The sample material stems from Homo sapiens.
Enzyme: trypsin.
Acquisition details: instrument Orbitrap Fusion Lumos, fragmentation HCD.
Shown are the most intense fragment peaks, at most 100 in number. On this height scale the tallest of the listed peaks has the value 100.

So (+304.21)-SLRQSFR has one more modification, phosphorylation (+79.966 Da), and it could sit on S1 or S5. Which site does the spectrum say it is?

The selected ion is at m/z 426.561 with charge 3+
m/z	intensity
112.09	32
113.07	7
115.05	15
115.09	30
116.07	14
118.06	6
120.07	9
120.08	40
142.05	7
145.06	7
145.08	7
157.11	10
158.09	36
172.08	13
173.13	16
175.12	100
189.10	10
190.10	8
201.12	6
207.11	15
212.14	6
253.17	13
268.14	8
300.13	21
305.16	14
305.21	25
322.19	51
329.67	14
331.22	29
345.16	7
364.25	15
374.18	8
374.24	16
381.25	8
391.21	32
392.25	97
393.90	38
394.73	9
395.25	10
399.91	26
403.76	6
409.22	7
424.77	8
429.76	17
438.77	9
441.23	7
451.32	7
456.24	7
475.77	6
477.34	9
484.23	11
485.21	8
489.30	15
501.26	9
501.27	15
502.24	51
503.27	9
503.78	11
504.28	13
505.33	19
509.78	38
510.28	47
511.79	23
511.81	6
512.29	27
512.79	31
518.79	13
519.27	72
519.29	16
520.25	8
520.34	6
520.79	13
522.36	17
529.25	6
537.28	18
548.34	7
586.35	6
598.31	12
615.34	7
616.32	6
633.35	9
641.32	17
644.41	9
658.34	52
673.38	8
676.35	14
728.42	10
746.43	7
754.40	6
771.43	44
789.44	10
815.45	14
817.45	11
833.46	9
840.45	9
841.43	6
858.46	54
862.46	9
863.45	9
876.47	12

The modification is assigned to S5: (+304.21)-SLRQS(+79.97)FR. It is S5, and not S1, that fits b3++ at 331.22, b1+ at 392.25 and b2+ at 505.33.

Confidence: 0.99
Annotation:
y1+	175.12
y2+	322.19
b1+	392.25
b2+	505.33
b3++	331.22
b4++	395.25
y1-H2O+	157.11
y1-NH3+	158.09
y2-NH3+	305.16
y3-H3PO4+	391.21
y4-H3PO4+	519.27
y6-H3PO4++	394.73
b3-NH3+	644.41
b5-H3PO4++	429.76
a1+	364.25
a2+	477.34
precursor-H3PO4+++	393.90
immonium R-NH3	112.09
immonium F	120.08
whole tag	305.21